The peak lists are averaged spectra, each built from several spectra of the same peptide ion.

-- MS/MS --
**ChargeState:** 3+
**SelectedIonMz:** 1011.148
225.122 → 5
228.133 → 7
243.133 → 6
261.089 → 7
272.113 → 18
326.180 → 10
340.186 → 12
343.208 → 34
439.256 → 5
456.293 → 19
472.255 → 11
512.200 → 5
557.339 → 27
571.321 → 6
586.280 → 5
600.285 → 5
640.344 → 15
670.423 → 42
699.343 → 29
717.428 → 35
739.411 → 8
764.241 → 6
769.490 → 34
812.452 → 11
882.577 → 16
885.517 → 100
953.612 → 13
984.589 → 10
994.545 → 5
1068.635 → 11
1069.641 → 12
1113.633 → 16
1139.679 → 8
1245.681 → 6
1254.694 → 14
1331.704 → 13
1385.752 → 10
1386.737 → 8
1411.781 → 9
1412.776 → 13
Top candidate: MEPELVCDSDDLDALMDADALVITLPAR
Probability: 99%
Modified residues: none
Formula: C128H211N31O47S3
Matched intensity: 51%
Bonds covered: 13 of 27
From protein: Protein YeeZ (yeeZ, P0AD12)
Order not shown by the fragments: M1-E2, P3-V6, C7-L15, P26-R28
Fragment assignments: 670.423 [y6]; 343.208 [y3]; 769.490 [y7]; 699.343 [b6]; 557.339 [y5]; 456.293 [y4]; 882.577 [y8]; 1254.694 [y12]; 953.612 [y9]; 1069.641 [y10 13C]; 340.186 [internal-PEL]; 1068.635 [y10]; 326.180 [y3-NH3]; 1385.752 [y13]; 1139.679 [y11]; 1386.737 [y13 13C]; 261.089 [b2]; 243.133 [internal-EL]; 225.122 [internal-EL-H2O]; 439.256 [internal-PELV]

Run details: The sample derives from Escherichia coli. Peptide fragmentation: HCD.